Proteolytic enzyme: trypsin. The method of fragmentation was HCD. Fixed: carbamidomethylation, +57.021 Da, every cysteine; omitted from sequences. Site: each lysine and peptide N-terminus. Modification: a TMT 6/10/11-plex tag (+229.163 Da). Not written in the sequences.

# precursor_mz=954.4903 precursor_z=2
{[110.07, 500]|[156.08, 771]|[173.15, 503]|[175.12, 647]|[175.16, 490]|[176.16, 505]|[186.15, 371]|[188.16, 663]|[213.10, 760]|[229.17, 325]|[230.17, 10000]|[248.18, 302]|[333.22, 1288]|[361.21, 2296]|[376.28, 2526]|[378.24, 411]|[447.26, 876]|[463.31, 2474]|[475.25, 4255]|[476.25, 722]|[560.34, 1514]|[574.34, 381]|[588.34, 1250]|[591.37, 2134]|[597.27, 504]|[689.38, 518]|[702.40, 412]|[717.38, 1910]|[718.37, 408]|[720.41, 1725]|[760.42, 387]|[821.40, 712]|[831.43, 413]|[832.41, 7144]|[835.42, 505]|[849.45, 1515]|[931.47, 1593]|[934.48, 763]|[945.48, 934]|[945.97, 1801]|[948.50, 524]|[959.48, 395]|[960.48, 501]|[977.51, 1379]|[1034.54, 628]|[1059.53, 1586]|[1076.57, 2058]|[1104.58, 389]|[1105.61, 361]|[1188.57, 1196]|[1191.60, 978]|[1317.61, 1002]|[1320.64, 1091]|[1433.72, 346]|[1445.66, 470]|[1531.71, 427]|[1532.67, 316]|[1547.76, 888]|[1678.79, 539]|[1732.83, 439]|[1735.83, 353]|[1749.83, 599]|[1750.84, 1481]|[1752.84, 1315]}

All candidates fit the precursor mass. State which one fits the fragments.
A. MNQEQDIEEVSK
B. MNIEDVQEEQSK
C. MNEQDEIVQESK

B fits best. Matched b and y fragment ions: 8 for A, 21 for B and 10 for C.

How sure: confident, 99%
What each peak is:
230.17	cleaved tag
333.22	a1
361.21	b1
376.28	y1
447.26	a2
463.31	y2
475.25	b2
560.34	a3
574.34	y3-NH3
588.34	b3
591.37	y3
689.38	a4
702.40	y4-H2O
717.38	b4
720.41	y4
831.43	y5-H2O
832.41	b5
849.45	y5
931.47	b6
945.48	prec-H2O++
945.97	prec-NH3++
960.48	y6-NH3
977.51	y6
1059.53	b7
1076.57	y7
1188.57	b8
1191.60	y8
1317.61	b9
1320.64	y9
1433.72	y10
1445.66	b10
1547.76	y11